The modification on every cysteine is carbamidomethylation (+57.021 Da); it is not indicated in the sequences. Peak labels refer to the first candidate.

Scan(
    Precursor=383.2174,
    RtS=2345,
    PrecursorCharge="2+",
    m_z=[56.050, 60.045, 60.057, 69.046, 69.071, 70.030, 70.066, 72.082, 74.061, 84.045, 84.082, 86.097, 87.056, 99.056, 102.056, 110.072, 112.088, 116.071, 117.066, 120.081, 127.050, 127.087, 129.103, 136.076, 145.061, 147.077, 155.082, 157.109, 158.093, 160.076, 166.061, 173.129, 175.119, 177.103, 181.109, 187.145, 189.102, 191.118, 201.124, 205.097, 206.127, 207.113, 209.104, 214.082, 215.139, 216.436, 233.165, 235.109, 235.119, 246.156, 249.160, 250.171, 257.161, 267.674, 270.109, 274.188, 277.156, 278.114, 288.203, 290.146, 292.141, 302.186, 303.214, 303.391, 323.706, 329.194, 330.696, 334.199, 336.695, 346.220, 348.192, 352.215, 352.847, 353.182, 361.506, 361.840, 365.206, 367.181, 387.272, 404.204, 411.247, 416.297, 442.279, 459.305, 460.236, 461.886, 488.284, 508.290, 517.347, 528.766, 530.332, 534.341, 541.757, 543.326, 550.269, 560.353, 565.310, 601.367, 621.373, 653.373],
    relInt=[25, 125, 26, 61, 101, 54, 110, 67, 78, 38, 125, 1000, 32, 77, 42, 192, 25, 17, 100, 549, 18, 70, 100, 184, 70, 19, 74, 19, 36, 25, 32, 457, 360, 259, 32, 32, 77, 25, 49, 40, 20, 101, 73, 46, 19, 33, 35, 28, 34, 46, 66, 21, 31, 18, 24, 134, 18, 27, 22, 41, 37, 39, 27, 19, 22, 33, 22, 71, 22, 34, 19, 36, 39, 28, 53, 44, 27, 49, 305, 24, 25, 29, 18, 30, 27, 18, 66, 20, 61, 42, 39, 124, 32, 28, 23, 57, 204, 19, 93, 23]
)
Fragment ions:
- y1, 175.12
- y2, 274.19
- y3, 387.27
- y4, 534.34
- y4++, 267.67
- y5, 621.37
- b2, 145.06
- y1-H2O, 157.11
- y1-NH3, 158.09
- y2-NH3, 257.16
- y5-H2O++, 302.19
- b2-H2O, 127.05
- b3-H2O, 214.08
- a2, 117.07
- int SFL, 348.19
- immonium S, 60.05
- immonium V, 72.08
- immonium L/I, 86.10
- immonium R-NH3, 112.09
- immonium F, 120.08
First choice: GSSFLVR - strong, 95%
Mass error: +2.8 ppm; Matched intensity: 42%; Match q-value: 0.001; Residues whose order the peaks leave open: G1-S2

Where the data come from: Organism: Methanococcus maripaludis. Sample details: strain: JJ (DSM 2067); genome: CP026606; material: cells; medium: McSe medium. Protease: trypsin. Data were collected with HCD fragmentation on Q Exactive.